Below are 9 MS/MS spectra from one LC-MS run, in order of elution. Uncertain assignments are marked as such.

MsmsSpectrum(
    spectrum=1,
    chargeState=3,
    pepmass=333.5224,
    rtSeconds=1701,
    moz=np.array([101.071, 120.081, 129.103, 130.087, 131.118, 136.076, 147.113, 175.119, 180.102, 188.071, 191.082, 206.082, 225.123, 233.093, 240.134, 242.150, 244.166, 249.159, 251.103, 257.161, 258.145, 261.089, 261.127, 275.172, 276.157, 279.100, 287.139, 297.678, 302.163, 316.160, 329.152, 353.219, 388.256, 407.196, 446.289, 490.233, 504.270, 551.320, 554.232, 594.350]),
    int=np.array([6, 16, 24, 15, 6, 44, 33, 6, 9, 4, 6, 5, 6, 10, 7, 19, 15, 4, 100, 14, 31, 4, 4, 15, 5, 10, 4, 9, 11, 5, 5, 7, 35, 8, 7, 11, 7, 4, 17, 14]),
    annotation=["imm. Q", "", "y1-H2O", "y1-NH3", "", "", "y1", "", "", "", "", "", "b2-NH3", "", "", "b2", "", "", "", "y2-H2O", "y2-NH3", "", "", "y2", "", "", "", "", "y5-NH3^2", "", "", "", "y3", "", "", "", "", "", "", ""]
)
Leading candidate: LQHMTIQK
P(correct): 30%
Lower-ranked matches: ISGFPK[+57.0215]HR (confidence 15%); ISGFPKH[+57.0215]R (confidence 5%); other (confidence 50%)

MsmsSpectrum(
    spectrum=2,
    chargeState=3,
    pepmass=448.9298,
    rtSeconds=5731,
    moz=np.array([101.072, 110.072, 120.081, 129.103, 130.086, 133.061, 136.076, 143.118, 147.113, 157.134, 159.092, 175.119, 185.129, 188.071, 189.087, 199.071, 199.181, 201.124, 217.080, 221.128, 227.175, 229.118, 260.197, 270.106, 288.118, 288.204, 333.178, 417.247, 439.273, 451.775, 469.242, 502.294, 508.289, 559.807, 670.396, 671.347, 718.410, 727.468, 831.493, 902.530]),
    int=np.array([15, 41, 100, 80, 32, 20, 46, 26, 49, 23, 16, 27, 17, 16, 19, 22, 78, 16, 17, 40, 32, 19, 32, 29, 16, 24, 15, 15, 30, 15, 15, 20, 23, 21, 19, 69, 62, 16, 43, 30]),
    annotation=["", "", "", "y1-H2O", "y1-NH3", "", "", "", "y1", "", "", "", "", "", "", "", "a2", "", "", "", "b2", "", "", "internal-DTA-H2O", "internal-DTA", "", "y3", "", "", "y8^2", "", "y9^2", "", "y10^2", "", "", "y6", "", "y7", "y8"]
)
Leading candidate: ILDTALSK[+57.0215]IGEK
P(correct): 70%
Lower-ranked matches: other (confidence 30%)

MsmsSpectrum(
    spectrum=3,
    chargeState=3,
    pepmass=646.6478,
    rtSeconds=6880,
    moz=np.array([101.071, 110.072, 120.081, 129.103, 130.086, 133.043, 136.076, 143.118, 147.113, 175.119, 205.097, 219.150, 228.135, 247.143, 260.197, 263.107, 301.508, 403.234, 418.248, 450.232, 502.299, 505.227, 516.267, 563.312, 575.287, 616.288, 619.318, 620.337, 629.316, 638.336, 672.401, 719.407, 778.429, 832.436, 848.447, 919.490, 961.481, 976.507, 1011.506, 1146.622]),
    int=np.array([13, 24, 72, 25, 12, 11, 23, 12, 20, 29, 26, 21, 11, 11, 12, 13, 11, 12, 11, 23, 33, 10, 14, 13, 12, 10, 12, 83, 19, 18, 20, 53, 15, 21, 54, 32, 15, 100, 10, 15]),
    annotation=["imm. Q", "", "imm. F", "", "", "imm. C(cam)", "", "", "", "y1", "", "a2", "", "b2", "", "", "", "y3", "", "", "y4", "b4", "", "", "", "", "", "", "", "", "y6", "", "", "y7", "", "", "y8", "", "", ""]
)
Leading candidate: FVEEVSTGQEC[+57.0215]GIVLDR
P(correct): 99%
Precursor error: +0.8 ppm
Share of listed intensity explained: 28%
Bond coverage: 8 of 16
Stretches of unproven order: F1-V2, V5-Q9, G12-I13, L15-D16

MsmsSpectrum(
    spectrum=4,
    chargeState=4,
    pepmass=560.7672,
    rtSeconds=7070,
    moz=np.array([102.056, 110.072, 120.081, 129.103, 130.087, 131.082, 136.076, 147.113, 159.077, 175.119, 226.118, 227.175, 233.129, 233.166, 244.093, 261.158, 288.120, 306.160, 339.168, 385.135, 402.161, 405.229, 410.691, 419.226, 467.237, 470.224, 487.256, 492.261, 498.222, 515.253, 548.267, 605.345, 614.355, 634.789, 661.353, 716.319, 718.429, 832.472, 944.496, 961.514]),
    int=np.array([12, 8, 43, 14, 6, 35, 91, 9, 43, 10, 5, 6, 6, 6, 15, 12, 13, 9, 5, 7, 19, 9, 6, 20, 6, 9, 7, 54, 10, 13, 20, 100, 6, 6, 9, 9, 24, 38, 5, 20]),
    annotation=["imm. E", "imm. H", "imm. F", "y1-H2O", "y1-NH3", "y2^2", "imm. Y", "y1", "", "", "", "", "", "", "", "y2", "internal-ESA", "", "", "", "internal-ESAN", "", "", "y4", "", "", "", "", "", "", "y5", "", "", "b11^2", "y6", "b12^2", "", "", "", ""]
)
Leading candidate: DGYPYSHPHTLYFLESANK picked at isotope +1
P(correct): 90%
Share of listed intensity explained: 44%
Bond coverage: 7 of 18
Organism: Gallus gallus
Stretches of unproven order: D1-L11, S16-A17

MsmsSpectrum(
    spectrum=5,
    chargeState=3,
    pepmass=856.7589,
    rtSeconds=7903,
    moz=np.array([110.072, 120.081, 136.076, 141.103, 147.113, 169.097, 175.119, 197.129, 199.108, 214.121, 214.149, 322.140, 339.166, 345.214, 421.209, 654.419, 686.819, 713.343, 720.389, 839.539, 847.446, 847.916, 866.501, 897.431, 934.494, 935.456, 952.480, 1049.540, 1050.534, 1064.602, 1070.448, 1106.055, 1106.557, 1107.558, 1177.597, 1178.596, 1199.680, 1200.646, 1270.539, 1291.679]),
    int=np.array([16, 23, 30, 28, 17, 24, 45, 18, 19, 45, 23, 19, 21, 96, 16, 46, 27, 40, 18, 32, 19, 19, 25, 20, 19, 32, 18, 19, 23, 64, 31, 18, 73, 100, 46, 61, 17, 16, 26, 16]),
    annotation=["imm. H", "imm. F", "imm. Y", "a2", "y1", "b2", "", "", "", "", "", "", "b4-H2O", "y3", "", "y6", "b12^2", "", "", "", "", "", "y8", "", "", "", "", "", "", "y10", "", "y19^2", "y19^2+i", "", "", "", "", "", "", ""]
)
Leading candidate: APSTPQSQHFYQMPTPDPLVPTK picked at isotope +1
P(correct): 90%
Share of listed intensity explained: 40%
Bond coverage: 8 of 22
Organism: Gallus gallus
Stretches of unproven order: A1-P2, S3-T4, P5-Q12, P14-T15, P16-D17, P18-V20, P21-T22

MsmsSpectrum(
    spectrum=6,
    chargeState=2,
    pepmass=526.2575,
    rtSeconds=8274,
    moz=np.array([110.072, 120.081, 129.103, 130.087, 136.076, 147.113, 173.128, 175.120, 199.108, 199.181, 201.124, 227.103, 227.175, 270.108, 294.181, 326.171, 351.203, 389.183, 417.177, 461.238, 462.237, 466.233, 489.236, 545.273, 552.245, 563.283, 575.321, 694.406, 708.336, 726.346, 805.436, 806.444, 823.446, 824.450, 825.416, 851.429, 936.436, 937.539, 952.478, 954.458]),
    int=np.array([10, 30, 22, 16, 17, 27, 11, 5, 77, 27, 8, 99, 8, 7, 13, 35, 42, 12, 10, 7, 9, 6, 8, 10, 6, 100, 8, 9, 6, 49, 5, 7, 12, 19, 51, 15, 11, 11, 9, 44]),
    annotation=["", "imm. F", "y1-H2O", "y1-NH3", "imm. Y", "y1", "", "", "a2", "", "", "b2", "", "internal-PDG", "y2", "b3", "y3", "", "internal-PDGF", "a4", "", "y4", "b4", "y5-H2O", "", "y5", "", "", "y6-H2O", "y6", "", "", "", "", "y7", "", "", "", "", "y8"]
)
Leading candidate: PEVYPDGFK
P(correct): 99%
Precursor error: -1.7 ppm
Share of listed intensity explained: 77%
Bond coverage: 8 of 8
Stretches of unproven order: none

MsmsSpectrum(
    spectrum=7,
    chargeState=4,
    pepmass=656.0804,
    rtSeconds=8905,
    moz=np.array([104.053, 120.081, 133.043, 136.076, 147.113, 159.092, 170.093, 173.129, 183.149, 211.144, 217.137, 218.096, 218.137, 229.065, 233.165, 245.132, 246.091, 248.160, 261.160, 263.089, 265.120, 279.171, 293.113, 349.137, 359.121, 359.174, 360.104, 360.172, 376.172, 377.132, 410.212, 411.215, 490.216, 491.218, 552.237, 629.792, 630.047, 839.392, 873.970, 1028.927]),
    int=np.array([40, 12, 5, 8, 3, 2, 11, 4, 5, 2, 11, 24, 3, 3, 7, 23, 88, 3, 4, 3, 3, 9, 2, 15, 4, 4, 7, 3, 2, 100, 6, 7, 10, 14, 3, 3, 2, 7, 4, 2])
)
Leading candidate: not identified

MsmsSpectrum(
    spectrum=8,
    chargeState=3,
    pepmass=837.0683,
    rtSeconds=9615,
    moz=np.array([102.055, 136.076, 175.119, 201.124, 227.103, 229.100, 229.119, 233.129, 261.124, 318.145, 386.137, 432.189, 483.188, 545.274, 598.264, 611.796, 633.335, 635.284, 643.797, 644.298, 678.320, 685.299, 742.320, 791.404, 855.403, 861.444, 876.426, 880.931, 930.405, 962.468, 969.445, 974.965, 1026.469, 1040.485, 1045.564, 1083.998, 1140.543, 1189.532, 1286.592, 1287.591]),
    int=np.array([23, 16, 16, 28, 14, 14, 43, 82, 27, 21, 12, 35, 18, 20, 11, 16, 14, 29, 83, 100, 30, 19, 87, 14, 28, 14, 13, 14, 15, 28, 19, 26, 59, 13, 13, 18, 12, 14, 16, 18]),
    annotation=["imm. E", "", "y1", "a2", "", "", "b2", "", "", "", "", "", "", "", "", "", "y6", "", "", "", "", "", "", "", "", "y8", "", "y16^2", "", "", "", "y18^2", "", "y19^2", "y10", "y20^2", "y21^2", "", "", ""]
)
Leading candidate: VELSMGMSTDFQHAIEVGSTNVR picked at isotope +1
P(correct): 90%
Share of listed intensity explained: 21%
Bond coverage: 9 of 22
Organism: Gallus gallus
Stretches of unproven order: V1-E2, G6-M7, S8-H13, A14-I15, E16-V17, G18-V22

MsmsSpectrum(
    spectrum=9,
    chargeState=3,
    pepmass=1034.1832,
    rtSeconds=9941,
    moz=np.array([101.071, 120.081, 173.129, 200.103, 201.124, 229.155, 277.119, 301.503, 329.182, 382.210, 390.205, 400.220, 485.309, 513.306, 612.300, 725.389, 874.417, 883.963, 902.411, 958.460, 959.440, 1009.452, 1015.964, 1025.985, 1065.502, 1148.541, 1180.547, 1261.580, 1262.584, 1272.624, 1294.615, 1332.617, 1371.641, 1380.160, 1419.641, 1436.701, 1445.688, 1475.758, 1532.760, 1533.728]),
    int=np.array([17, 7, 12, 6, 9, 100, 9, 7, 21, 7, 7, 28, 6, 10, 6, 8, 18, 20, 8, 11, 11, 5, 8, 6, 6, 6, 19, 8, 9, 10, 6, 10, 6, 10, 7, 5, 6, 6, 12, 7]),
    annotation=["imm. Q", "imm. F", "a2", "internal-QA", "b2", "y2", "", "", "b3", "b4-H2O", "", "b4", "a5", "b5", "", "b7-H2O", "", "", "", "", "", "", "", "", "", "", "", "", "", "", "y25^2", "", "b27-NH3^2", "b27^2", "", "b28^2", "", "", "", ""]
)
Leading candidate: SLQALTEVDGPSAAPSQTHHSNPFGTQIPL
P(correct): 60%
Lower-ranked matches: other (confidence 40%)

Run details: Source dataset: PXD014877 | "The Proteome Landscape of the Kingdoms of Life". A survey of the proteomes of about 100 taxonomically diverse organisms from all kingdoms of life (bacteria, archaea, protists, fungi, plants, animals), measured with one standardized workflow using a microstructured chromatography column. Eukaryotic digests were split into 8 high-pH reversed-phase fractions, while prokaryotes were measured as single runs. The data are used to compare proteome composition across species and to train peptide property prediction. Experimental condition: organism: Gallus gallus; fraction: high-pH fraction 7. The digestion used trypsin. The spectra come from Q Exactive, and fragmentation was by HCD.